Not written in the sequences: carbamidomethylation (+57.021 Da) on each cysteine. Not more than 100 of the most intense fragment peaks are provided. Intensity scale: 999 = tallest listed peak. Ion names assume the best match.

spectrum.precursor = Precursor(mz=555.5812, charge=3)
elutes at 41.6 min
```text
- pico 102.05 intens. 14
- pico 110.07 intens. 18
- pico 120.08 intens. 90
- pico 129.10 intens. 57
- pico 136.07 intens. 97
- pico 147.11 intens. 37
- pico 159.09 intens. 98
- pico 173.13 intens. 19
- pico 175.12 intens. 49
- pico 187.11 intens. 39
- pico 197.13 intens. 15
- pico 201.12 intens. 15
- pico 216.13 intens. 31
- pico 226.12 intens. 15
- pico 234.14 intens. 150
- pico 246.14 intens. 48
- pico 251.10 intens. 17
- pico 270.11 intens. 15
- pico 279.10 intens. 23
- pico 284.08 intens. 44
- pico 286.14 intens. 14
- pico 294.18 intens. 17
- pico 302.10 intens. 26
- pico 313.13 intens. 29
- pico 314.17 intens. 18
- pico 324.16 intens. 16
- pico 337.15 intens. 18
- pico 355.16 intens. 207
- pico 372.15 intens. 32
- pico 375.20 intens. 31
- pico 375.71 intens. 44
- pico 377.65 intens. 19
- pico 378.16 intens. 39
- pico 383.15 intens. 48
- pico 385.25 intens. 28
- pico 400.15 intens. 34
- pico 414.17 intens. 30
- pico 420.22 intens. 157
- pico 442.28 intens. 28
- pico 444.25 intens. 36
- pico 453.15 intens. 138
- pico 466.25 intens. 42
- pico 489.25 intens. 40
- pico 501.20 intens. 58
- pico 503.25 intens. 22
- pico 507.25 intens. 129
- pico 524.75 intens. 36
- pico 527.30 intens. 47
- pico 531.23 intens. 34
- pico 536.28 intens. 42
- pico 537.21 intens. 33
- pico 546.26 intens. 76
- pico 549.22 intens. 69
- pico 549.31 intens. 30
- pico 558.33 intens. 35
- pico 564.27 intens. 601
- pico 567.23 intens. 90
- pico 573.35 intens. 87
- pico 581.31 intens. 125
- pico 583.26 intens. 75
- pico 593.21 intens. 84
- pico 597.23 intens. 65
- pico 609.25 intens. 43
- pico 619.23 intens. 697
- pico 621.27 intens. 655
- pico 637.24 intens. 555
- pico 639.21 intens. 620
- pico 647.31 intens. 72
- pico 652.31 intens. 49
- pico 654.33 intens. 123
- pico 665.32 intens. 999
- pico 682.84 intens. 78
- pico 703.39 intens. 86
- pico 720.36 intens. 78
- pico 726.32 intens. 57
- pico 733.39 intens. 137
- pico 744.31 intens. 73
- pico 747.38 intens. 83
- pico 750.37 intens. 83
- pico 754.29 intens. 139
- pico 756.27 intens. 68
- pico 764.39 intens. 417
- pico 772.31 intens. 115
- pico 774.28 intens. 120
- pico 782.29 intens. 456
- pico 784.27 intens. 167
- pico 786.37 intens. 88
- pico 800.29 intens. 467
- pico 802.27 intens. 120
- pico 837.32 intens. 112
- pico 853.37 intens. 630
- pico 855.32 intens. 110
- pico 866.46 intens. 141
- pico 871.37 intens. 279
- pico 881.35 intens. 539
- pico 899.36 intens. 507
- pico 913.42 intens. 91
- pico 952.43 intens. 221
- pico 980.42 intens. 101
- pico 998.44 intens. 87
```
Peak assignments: 147.11 = y(1) | 234.14 = y(2) | 420.22 = y(3) | 507.25 = y(4) | 564.27 = y(5) | 665.32 = y(6) | 764.39 = y(7) | 583.26 = y(10)²⁺ | 302.10 = b(3) | 639.21 = b(6) | 802.27 = b(7) | 129.10 = y(1)-H2O | 216.13 = y(2)-H2O | 489.25 = y(4)-H2O | 647.31 = y(6)-H2O | 324.16 = y(6)-H2O²⁺ | 284.08 = b(3)-H2O | 383.15 = b(4)-H2O | 784.27 = b(7)-H2O | 102.05 = a(1) | 774.28 = a(7) | 314.17 = DVV internal | 453.15 = DVVD[Cation:Al] internal | 136.07 = imm Y | 159.09 = imm W
Sequences that fit:
1. EGDVVDYVVTGSWSK, carrying an aluminium ion in place of three protons (+23.958 Da) at an undetermined site: 0.90
Source protein: Phosphoserine aminotransferase (PPAR00522_LOCUS22059, A0A7S0VRF6)
Protein positions: 124-138

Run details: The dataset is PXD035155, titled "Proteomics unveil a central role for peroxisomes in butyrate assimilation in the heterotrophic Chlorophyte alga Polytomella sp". The sample originates from Polytomella sp. SAG 198.80. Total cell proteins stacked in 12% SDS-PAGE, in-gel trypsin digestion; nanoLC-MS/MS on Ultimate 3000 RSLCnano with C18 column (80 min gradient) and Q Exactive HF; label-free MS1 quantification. Experimental condition: strain: SAG 198.80; material: cells; medium: HAP medium with acetate (1 gC/L); time: exponential growth phase. Enzyme: trypsin. The data come from Q Exactive HF.